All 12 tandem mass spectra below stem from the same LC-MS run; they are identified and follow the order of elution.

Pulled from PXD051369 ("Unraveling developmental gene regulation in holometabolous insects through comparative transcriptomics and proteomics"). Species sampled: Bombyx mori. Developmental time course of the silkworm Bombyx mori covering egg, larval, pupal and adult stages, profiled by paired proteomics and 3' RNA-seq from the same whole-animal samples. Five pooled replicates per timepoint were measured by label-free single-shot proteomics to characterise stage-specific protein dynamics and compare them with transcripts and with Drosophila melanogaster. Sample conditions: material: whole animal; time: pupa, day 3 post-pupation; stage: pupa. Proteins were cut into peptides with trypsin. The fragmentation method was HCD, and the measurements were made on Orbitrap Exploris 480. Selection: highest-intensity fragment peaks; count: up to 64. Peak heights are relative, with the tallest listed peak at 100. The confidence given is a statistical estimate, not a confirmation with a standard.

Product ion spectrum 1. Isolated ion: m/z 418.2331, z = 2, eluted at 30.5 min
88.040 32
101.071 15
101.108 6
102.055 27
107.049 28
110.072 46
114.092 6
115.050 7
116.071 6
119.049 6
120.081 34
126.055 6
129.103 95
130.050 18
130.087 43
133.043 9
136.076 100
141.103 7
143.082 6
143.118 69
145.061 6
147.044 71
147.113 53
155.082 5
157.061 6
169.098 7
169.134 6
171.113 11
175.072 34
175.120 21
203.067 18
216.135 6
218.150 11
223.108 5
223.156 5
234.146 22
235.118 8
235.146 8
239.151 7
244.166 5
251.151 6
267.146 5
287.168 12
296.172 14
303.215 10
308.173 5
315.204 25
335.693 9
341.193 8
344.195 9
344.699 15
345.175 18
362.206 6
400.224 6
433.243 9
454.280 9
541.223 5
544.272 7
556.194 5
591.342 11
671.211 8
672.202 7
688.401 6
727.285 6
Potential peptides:
1) FPHIGHK (0.95)
Calculated mass: 834.4501 Da; Bond coverage: 5 of 6; Source protein: Cuticle protein (A0A8R2M369)
Assigned peaks:
101.108,immonium K
110.072,immonium H
120.081,immonium F
129.103,y1-H2O+
130.087,y1-NH3+
147.113,y1+
267.146,y2-NH3+
296.172,y5++
308.173,internal HIG
341.193,y3+
344.699,y6++
345.175,b6++
454.280,y4+
591.342,y5+
688.401,y6+

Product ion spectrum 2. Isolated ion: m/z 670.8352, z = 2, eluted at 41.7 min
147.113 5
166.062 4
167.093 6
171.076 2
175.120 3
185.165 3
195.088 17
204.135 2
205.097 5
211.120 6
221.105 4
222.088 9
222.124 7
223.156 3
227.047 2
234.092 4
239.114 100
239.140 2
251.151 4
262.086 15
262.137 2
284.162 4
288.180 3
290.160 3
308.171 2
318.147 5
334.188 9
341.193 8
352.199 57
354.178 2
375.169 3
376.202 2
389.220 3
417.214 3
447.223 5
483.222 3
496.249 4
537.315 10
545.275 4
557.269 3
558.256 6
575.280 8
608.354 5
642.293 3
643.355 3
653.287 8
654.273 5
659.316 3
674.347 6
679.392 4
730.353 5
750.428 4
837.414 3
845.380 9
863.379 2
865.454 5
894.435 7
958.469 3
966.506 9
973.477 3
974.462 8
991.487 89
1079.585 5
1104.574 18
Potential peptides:
1) TC[+57.0215]LTDAAAPVHGK (0.90)
Calculated mass: 1339.6554 Da; Bond coverage: 10 of 12; Source protein: sphinganine-1-phosphate aldolase (A0A8R2QXT7)
Assigned peaks:
147.113,y1+
204.135,y2+
234.092,a2+
262.086,b2+
341.193,y3+
375.169,b3+
537.315,y5+
608.354,y6+
679.392,y7+
750.428,y8+
865.454,y9+
966.506,y10+
1079.585,y11+

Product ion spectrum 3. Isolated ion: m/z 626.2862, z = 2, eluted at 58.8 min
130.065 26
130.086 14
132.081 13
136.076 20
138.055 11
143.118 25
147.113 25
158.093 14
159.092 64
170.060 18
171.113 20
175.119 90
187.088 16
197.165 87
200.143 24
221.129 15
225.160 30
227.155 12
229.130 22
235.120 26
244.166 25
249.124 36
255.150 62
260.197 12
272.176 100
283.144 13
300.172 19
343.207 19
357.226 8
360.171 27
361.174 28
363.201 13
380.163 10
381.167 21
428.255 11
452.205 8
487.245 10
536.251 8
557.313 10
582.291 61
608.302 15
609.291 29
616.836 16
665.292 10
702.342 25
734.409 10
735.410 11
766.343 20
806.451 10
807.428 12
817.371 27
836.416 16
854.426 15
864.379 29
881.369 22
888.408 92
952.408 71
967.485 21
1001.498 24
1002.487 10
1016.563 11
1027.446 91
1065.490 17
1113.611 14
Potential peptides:
1) WLADTEDM[+15.9949]VR (0.99)
Calculated mass: 1250.5601 Da; Bond coverage: 7 of 9
Assigned peaks:
158.093,y1-NH3+
159.092,immonium W
175.119,y1+
272.176,a2+
300.172,b2+
357.226,y3-CH4SO+
536.251,y4+
665.292,y5+
702.342,y6-CH4SO+
766.343,y6+
817.371,y7-CH4SO+
881.369,y7+
888.408,y8-CH4SO+
952.408,y8+
1001.498,y9-CH4SO+
1065.490,y9+

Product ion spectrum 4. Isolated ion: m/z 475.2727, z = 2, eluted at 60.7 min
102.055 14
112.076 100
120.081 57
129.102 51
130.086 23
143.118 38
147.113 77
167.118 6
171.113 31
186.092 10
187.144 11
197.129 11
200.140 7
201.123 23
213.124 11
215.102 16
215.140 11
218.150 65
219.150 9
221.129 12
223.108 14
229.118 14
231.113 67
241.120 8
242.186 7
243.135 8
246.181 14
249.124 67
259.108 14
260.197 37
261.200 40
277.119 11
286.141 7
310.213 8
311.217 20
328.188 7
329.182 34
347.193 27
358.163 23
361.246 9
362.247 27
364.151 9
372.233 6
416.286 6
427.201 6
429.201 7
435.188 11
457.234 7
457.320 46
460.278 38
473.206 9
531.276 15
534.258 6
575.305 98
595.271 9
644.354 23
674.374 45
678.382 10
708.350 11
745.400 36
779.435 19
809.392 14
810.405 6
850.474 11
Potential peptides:
1) VATFDAVVK (0.99)
Calculated mass: 948.5280 Da; Bond coverage: 6 of 8; Source protein: Reverse transcriptase domain-containing protein (692903, A0A8R2QR47)
Assigned peaks:
120.081,immonium F
129.102,y1-H2O+
130.086,y1-NH3+
143.118,a2+
147.113,y1+
171.113,b2+
246.181,y2+
416.286,y4+
534.258,b5+
678.382,y6+
779.435,y7+
850.474,y8+

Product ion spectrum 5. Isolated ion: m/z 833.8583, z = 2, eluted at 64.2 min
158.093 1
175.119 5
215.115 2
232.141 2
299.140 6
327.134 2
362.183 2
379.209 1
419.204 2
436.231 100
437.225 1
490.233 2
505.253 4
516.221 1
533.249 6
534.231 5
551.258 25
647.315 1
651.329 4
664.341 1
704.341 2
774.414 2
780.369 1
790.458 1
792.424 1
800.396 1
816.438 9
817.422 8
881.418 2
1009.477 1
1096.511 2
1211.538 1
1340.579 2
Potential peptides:
1) YYEDSQTEPMTFR (0.90)
Calculated mass: 1665.6981 Da; Bond coverage: 8 of 12; Source protein: Lipocalin/cytosolic fatty-acid binding domain-containing protein (101745319, A0A8R2AL07)
Assigned peaks:
158.093,y1-NH3+
175.119,y1+
299.140,a2+
327.134,b2+
651.329,y5+
780.369,y6+
881.418,y7+
1009.477,y8+
1096.511,y9+
1211.538,y10+
1340.579,y11+

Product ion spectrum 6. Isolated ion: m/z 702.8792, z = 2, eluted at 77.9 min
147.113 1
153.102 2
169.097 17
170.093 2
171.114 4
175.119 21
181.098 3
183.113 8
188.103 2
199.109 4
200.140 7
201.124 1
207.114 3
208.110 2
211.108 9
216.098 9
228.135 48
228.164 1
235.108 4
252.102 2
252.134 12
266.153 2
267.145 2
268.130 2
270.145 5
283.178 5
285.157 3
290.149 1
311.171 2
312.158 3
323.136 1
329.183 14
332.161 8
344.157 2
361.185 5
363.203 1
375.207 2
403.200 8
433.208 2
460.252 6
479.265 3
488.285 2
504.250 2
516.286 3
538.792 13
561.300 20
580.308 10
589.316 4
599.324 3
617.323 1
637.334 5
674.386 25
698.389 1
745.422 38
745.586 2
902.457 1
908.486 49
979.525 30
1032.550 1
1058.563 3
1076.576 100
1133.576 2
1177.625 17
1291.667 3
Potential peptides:
1) LNTPAYALTVADR (0.99)
Calculated mass: 1403.7409 Da; Bond coverage: 12 of 12; Source protein: Collagen IV NC1 domain-containing protein (A0A8R2LTC3)
Assigned peaks:
169.097,internal PA
171.114,internal VA
175.119,y1+
181.098,internal TP-H2O
183.113,internal TV-H2O
188.103,internal NT-CO
199.109,internal TP
200.140,a2+
201.124,internal TV
207.114,internal AY-CO
211.108,b2-NH3+
216.098,internal NT
228.135,b2+
235.108,internal AY
252.134,internal TPA-H2O
270.145,internal TPA
290.149,y2+
311.171,b3-H2O+
312.158,b3-NH3+
329.183,b3+
332.161,internal PAY
344.157,y3-NH3+
361.185,y3+
403.200,internal PAYA
433.208,internal TPAY
460.252,y4+
479.265,b5-H2O+
516.286,internal PAYAL
538.792,y10++
561.300,y5+
580.308,y11-H2O++
589.316,y11++
637.334,y12-H2O++
674.386,y6+
745.422,y7+
908.486,y8+
979.525,y9+
1058.563,y10-H2O+
1076.576,y10+
1177.625,y11+
1291.667,y12+

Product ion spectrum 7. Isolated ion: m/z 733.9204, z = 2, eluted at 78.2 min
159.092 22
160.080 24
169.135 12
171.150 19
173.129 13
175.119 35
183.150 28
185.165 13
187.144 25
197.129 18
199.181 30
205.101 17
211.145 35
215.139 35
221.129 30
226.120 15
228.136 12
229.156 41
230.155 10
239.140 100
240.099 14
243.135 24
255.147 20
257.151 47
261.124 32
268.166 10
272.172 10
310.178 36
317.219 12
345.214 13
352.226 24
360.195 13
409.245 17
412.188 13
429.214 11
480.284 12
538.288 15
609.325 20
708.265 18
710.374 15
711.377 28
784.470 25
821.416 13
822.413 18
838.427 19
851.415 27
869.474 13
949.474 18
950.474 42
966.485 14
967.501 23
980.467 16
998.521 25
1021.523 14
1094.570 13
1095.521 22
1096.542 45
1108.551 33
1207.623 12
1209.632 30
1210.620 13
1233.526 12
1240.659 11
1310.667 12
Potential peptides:
1) LLNKEEFLYGIK (0.90)
Calculated mass: 1465.8181 Da; Bond coverage: 5 of 11; Source protein: EF-hand domain-containing protein (732931, A0A8R2GDP3)
Assigned peaks:
199.181,a2+
317.219,y3+
480.284,y4+
710.374,b6-NH3+
869.474,y7+
998.521,y8+
1240.659,y10+

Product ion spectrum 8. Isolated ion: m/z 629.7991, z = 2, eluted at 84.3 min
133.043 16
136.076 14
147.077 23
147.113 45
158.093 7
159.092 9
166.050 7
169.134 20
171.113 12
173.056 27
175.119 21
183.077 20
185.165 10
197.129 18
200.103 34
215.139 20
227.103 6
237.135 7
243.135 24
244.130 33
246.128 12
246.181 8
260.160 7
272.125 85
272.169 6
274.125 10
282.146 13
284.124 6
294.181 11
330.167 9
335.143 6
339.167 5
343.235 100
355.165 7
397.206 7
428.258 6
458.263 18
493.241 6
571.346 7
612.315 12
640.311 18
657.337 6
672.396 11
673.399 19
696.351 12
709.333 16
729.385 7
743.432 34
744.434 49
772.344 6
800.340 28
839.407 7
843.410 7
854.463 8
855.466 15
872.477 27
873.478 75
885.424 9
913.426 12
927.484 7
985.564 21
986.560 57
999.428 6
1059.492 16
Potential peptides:
1) AQPPSGPGFC[+57.0215]LGA (0.90)
Calculated mass: 1257.5812 Da; Bond coverage: 4 of 12; Source protein: Beta-hexosaminidase (BmGlcNAcase2, A4PHN7)
Assigned peaks:
133.043,immonium C(cam)
147.077,y2+
183.077,b2-NH3+
200.103,b2+
260.160,y3+
839.407,b9+
999.428,b10+
1059.492,y11+

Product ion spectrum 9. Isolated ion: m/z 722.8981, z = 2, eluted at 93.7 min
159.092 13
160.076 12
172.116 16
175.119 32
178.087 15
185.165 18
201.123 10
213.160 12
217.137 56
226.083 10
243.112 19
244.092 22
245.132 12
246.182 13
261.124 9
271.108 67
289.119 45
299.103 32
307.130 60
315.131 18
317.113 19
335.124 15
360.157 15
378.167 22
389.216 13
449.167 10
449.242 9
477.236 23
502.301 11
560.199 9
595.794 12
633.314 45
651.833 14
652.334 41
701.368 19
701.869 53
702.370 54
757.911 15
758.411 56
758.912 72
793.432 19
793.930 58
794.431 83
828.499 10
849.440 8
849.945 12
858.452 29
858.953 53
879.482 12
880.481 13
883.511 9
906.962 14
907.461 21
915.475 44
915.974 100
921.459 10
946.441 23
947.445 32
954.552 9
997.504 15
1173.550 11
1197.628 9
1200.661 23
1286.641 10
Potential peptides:
1) MLGSDINLVIAGNK (0.90)
Calculated mass: 1443.7755 Da; Bond coverage: 4 of 13
Assigned peaks:
217.137,a2+
245.132,b2+
389.216,y4+
502.301,y5+
828.499,y8+
1200.661,y12+

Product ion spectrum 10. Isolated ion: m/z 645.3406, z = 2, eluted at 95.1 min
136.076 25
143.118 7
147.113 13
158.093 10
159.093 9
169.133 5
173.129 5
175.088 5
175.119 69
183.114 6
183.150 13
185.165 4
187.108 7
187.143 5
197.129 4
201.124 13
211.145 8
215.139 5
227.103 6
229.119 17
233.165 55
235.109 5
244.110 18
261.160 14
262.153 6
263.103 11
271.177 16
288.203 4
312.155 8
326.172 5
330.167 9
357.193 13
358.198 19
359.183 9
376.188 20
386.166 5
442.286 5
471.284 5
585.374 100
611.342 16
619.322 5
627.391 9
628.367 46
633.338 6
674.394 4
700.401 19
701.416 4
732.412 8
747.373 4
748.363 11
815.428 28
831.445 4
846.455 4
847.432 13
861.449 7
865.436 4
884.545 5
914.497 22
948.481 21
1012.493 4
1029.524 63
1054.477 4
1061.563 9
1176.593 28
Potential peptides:
1) IFDVDDPILSR (0.99)
Calculated mass: 1288.6663 Da; Bond coverage: 8 of 10
Assigned peaks:
158.093,y1-NH3+
173.129,internal LS-CO
175.119,y1+
183.114,internal LS-H2O
183.150,internal PI-CO
201.124,internal LS
211.145,internal PI
233.165,a2+
235.109,internal FD-CO
261.160,b2+
262.153,y2+
263.103,internal FD
326.172,internal DPI
376.188,b3+
585.374,y5+
700.401,y6+
815.428,y7+
914.497,y8+
1012.493,y9-NH3+
1029.524,y9+
1176.593,y10+

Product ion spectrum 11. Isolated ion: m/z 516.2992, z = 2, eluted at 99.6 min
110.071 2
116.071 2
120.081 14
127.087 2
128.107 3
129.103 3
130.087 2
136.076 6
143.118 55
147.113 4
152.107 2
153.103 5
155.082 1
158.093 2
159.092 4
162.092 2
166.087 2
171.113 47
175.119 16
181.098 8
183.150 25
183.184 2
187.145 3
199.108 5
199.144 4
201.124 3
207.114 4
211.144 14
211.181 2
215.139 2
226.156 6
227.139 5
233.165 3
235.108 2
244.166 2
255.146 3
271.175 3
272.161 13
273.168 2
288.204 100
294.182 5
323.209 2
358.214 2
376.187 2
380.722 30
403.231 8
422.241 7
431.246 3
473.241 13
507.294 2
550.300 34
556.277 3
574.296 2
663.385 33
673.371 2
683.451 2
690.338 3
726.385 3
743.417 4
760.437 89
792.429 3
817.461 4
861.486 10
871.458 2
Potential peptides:
1) GLTPLFDIR (0.99)
Calculated mass: 1030.5811 Da; Bond coverage: 7 of 8; Source protein: RNA helicase (100101216, A5JPM0)
Assigned peaks:
120.081,immonium F
143.118,a2+
153.103,b2-H2O+
158.093,y1-NH3+
171.113,b2+
175.119,y1+
181.098,internal TP-H2O
183.150,internal PL-CO
187.145,internal LT-CO
199.108,internal TP
211.144,internal PL
215.139,internal LT
244.166,a3+
271.175,y2-NH3+
272.161,b3+
288.204,y2+
358.214,internal PLF
376.187,internal LFD
380.722,y6++
403.231,y3+
422.241,y7-H2O++
431.246,y7++
473.241,internal PLFD
507.294,prec-H2O++
550.300,y4+
663.385,y5+
726.385,b7-H2O+
743.417,y6-NH3+
760.437,y6+
861.486,y7+

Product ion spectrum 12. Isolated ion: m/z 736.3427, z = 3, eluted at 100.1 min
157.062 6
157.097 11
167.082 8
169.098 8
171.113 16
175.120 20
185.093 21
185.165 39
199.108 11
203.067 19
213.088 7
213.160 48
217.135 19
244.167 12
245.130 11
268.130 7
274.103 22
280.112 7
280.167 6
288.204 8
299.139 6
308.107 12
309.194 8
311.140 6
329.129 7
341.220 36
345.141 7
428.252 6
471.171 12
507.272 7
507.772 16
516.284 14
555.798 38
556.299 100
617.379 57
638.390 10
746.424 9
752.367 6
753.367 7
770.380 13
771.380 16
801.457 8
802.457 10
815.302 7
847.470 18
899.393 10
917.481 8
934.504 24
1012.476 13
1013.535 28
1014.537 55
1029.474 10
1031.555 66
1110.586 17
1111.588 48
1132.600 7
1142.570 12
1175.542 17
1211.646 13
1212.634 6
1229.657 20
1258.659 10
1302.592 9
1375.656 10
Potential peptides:
1) SDAAC[+57.0215]FYYPTPSTEPVVFR (0.99)
Calculated mass: 2206.0041 Da; Bond coverage: 12 of 18
Assigned peaks:
175.120,y1+
203.067,b2+
274.103,b3+
309.194,y5++
345.141,b4+
471.171,internal C[+57.0215]FY
507.272,y9-H2O++
507.772,y9-NH3++
516.284,y9++
617.379,y5+
746.424,y6+
815.302,b7+
847.470,y7+
917.481,y8-NH3+
934.504,y8+
1013.535,y9-H2O+
1014.537,y9-NH3+
1031.555,y9+
1132.600,y10+
1211.646,y11-H2O+
1212.634,y11-NH3+
1229.657,y11+
Further peaks fit a co-eluting peptide: LVFPPDYPLSPPK, 2+, precursor 735.41. Ions: b2+ 213.160, y2+ 244.167, y3+ 341.220, y4+ 428.252, y6+ 638.390, y7+ 801.457, y10+ 1110.586